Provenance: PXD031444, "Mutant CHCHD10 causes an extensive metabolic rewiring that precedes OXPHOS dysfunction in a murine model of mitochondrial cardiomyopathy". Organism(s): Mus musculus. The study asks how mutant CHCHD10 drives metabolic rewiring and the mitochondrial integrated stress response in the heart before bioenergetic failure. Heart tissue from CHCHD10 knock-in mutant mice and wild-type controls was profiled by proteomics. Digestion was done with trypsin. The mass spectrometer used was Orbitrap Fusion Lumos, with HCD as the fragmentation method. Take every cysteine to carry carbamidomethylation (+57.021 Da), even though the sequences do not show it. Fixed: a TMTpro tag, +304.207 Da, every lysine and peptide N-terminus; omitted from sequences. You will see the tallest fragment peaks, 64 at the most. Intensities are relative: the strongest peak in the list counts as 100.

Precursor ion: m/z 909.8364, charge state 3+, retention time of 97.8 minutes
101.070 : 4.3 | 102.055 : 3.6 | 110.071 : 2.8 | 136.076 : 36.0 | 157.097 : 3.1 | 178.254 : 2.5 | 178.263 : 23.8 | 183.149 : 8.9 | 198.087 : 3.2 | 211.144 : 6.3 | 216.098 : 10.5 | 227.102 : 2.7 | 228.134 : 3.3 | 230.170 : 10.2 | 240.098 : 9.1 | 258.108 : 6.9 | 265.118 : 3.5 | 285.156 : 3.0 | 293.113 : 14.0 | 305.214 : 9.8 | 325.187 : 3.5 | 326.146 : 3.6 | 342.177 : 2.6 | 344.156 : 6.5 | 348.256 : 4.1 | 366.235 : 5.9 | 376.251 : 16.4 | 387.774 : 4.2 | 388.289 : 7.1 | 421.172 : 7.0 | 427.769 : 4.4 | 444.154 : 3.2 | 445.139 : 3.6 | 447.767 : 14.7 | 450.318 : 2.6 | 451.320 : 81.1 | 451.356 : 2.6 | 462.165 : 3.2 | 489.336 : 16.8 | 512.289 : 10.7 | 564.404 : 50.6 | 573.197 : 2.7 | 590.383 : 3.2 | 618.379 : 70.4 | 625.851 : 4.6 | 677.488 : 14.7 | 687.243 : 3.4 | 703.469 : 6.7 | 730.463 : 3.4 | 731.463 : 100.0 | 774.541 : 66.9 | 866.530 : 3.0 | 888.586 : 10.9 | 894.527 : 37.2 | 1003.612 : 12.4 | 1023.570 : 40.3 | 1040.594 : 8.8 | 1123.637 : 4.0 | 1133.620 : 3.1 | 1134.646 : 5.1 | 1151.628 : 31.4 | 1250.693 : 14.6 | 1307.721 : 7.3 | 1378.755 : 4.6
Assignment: AIEIYEQVGANTMDNPLLK
Match confidence: 99%
Monoisotopic mass: 2726.4810 Da | Cleavages seen: 17 of 18 | Protein match: Beta-soluble NSF attachment protein (Napb, P28663) | Location: 181-199 | Observed mass: 2726.487 Da
Marked peaks: 101.070 immonium Q; 102.055 immonium E; 136.076 immonium Y; 157.097 int(VG); 183.149 int(PL-CO); 198.087 int(NT-H2O); 211.144 int(PL); 216.098 int(NT); 228.134 int(QV); 240.098 int(EQ-H2O); 258.108 int(EQ); 265.118 int(YE-CO); 285.156 int(QVG); 293.113 int(YE); 305.214 intact tag; 325.187 int(NPL); 342.177 int(VGAN); 344.156 int(GANT); 348.256 a1; 376.251 b1; 387.774 y4++; 421.172 int(YEQ); 451.320 y1; 462.165 int(NTMD); 489.336 b2; 564.404 y2; 590.383 a3; 618.379 b3; 677.488 y3; 703.469 a4; 731.463 b4; 774.541 y4; 866.530 a5; 888.586 y5; 894.527 b5; 1003.612 y6; 1023.570 b6; 1123.637 a7; 1133.620 b7-H2O; 1134.646 y7; 1151.628 b7; 1250.693 b8; 1307.721 b9; 1378.755 b10